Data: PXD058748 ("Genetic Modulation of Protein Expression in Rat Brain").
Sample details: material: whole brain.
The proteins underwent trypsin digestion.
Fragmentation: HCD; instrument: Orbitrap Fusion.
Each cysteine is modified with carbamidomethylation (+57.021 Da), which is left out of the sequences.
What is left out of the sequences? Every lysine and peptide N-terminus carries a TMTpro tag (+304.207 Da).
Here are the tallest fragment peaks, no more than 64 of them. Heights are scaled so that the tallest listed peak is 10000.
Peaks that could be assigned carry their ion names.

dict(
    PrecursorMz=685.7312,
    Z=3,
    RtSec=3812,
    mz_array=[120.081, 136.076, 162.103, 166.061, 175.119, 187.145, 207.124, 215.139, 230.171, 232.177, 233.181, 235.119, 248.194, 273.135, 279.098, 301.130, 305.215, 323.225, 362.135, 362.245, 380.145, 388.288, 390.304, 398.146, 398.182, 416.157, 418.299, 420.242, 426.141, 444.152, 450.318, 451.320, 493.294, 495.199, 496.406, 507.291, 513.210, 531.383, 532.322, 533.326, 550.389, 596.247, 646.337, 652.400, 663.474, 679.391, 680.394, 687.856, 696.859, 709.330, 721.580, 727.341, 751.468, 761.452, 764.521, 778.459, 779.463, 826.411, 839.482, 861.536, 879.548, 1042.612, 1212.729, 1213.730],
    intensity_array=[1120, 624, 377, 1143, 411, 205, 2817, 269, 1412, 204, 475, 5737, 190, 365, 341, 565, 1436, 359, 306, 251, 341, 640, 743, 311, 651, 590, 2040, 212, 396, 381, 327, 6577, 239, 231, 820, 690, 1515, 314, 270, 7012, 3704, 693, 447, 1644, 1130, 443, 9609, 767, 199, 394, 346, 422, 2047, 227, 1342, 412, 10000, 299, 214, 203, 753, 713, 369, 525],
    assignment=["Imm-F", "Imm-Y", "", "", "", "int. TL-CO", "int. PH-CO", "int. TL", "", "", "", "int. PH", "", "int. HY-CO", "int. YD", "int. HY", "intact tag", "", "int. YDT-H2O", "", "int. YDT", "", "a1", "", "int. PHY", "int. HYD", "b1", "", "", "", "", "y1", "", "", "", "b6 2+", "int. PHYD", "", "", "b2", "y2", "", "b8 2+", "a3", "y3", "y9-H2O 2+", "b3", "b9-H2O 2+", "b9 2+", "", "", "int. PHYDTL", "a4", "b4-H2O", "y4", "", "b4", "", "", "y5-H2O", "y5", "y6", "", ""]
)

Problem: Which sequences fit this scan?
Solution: IDFVPHYDTLVK
Certainty: 0.99

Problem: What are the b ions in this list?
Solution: b1, b2, b3, b4, b6, b8 and b9.

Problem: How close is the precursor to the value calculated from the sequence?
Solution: The error is +1.0 ppm relative to the theoretical m/z of 685.7305.